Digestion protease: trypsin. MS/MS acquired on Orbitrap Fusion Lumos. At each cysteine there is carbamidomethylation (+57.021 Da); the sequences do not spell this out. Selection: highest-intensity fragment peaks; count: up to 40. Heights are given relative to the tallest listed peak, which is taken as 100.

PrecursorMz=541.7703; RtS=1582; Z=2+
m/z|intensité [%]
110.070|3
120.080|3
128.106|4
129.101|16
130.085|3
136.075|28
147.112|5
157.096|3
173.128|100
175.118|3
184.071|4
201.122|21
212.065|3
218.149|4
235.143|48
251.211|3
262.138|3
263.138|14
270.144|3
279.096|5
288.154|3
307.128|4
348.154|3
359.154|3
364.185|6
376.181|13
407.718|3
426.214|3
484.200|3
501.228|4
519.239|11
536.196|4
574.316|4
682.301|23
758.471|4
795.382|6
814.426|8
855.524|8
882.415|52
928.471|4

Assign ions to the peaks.
129.101 y1-H2O+, 130.085 y1-NH3+, 136.075 immonium Y, 147.112 y1+, 173.128 a2+, 201.122 b2+, 262.138 y2+, 270.144 b3-H2O+, 288.154 b3+, 307.128 internal YE(me), 359.154 y3-NH3+, 364.185 internal SLY, 376.181 y3+, 501.228 y4-H2O+, 519.239 y4+, 536.196 internal YE(me)ND, 682.301 y5+, 795.382 y6+, 882.415 y7+

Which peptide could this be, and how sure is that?
TVSLYE(me)NDK
Est. probability: 90%
Also possible: n/a

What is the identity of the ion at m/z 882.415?
Assignment for m/z 882.415: y7+, i.e. the last 7 residues (SLYENDK), charge 1+.

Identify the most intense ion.
m/z 173.128 is assigned as a2+, that is, the first 2 residues (TV), charge 1+, minus CO.